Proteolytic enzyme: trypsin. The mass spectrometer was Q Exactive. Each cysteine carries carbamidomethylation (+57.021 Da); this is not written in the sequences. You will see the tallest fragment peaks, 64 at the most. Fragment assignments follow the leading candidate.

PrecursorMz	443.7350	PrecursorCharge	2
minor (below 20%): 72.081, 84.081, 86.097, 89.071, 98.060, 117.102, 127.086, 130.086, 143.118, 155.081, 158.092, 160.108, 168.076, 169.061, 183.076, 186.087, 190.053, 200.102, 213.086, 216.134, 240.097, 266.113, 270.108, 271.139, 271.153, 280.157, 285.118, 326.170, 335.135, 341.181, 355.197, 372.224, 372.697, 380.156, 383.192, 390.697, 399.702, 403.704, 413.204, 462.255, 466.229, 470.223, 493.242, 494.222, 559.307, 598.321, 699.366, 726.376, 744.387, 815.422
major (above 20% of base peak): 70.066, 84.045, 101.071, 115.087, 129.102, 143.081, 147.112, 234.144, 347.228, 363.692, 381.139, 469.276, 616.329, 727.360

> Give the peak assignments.
147.112 y1 +K; 234.144 y2 +S; 347.228 y3 +L; 462.255 y4 +D; 559.307 y5 +P; 280.157 y5²⁺; 616.329 y6 +G; 744.387 y7 +Q; 372.697 y7²⁺; 815.422 y8 +A; 143.081 b2 +AA; 271.139 b3 +Q; 129.102 y1-H2O; 130.086 y1-NH3; 216.134 y2-H2O; 271.153 y5-H2O²⁺; 598.321 y6-H2O; 726.376 y7-H2O; 727.360 y7-NH3; 363.692 y7-H2O²⁺; 399.702 y8-NH3²⁺; 115.087 a2; 127.086 int. GP-CO; 155.081 int. GP; 158.092 int. QG-CO; 186.087 int. QG; 200.102 int. AQ; 213.086 int. PD; 270.108 int. GPD; 326.170 int. PDL; 383.192 int. GPDL; 413.204 int. PDLS; 70.066 imm(P); 84.045 imm(Q-NH3); 84.081 imm(K-NH3); 86.097 imm(L/I); 101.071 imm(Q)

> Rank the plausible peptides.
* AAQGPDLSK | 0.99

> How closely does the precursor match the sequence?
The calculated value is m/z 443.7351, and the resulting error is -0.2 ppm.